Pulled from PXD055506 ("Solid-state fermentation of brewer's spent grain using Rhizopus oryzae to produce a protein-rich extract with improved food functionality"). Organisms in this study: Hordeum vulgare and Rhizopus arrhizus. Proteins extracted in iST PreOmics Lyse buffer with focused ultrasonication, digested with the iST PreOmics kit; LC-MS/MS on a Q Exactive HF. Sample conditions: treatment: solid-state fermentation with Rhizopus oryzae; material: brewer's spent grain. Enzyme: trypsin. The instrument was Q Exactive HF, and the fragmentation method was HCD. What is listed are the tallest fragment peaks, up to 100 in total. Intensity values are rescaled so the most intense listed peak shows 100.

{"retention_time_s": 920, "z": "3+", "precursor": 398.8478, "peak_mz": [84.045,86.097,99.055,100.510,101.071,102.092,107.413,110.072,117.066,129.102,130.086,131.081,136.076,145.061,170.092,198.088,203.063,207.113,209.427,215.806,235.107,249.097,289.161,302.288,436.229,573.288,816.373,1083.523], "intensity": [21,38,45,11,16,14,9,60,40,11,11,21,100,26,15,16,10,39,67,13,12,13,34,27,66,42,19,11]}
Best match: GSAYDQHFGGR
Confidence: firm
Also possible: none close
PTMs: none
Theoretical neutral mass: 1193.5214 Da
Error: +0.2 ppm
Cleavages seen: 5 of 10
Order not fixed by the main ion series: G1-S2, A3-Y4, D5-Q6, G9-R11
Peaks accounted for:
* 289.161 = y3+ +GGR
* 436.229 = y4+ +F
* 573.288 = y5+ +H
* 816.373 = y7+ +DQ
* 145.061 = b2+ +GS
* 198.088 = b3-H2O+
* 117.066 = a2+
* 207.113 = internal AY-CO
* 235.107 = internal AY
* 84.045 = imm Q-NH3
* 101.071 = imm Q
* 110.072 = imm H
* 136.076 = imm Y